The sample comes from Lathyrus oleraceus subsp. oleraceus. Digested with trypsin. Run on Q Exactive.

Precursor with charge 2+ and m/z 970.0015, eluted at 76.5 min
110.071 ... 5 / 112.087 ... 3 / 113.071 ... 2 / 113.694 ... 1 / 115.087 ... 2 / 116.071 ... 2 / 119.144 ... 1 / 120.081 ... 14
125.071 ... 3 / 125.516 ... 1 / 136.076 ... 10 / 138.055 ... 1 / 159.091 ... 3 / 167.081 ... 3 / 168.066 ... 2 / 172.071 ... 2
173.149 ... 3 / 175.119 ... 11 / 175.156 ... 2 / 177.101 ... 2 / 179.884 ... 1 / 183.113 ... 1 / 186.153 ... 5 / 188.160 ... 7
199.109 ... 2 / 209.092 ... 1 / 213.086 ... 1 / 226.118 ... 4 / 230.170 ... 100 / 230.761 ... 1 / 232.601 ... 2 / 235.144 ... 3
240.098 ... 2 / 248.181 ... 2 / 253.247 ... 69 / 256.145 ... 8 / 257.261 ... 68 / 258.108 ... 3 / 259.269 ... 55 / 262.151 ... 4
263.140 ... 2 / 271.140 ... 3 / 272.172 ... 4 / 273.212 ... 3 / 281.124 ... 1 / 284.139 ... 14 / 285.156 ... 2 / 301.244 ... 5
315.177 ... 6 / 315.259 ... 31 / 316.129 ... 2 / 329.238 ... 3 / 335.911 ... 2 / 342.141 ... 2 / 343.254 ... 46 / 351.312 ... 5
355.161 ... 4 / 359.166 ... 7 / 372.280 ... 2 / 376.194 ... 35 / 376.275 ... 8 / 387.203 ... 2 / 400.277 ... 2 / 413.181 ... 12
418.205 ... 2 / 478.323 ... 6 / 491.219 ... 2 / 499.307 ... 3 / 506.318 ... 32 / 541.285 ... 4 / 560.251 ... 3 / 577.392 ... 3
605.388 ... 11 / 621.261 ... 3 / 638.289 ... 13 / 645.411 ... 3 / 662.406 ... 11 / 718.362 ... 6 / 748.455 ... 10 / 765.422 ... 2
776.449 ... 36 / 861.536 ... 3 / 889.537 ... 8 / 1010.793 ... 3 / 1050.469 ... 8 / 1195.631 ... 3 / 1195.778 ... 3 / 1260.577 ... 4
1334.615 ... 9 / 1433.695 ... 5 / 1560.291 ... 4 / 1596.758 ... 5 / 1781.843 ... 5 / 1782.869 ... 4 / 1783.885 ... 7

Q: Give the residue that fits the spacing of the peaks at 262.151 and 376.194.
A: Observed 114.043, residue mass 114.043, matched to asparagine (N).

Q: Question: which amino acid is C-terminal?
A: Arginine, i.e. R.

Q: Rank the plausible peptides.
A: [TMT6plex]-IYVGNLPWEFDNSR
Estimated confidence: 99%

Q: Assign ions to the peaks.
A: cleaved tag 230.17 | b1+ 343.25 | b5+ 776.45 | y3+ 376.19 | b2+ 506.32 | a1+ 315.26 | imm(F) 120.08 | y5+ 638.29 | internal PWE 413.18 | y1+ 175.12 | b4+ 662.41 | b3+ 605.39 | imm(Y) 136.08 | a5+ 748.46 | y11+ 1334.62 | y8+ 1050.47 | b6+ 889.54 | y3-NH3+ 359.17 | a2+ 478.32 | y12+ 1433.70 | y13+ 1596.76 | y2+ 262.15 | y10-NH3+ 1260.58 | a6+ 861.54 | imm(R-NH3) 112.09 | imm(W) 159.09 | y5-NH3+ 621.26 | internal VGN 271.14 | a3+ 577.39 | internal PWEF 560.25 | y4+ 491.22 | internal GNL 285.16